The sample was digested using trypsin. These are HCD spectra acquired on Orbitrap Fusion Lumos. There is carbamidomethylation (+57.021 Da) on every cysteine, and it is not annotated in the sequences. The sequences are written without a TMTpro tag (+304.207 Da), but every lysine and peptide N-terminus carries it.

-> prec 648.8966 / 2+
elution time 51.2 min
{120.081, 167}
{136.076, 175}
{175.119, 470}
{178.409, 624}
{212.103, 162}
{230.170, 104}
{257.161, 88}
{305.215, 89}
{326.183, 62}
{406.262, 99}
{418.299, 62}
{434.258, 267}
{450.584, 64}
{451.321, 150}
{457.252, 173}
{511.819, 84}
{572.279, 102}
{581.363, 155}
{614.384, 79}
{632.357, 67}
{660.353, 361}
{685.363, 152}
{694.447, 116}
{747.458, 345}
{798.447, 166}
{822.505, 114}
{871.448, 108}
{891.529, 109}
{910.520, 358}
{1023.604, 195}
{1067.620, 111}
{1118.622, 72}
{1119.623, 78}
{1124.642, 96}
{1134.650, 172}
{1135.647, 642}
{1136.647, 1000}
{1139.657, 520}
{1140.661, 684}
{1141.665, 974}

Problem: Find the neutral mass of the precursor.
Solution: 1295.779 Da, i.e. (m/z − 1.00728) × 2.

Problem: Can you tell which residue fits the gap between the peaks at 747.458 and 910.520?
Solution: Observed difference: 163.062. Matching residue: tyrosine (Y). Residue mass: 163.063.

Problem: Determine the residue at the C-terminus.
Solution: R, that is, arginine.

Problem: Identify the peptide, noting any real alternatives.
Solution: TLEVYLVR
ID confidence: 0.99

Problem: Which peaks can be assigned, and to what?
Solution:
| m/z | ion |
|---|---|
| 175.119 | y(1) |
| 891.529 | y(7) |
| 406.262 | b(1) |
| 747.458 | b(4) |
| 910.520 | b(5) |
| 1023.604 | b(6) |
| 257.161 | y(2)-17 |
| 136.076 | imm Y |
| 305.215 | whole tag |
Likely interfering peptide: EPEPNFQLLDNPAR, charge 3, m/z 648.68; its peaks: y(4) 457.252, y(5) 572.279, b(3) 660.353, y(6) 685.363, y(7) 798.447, b(5) 871.448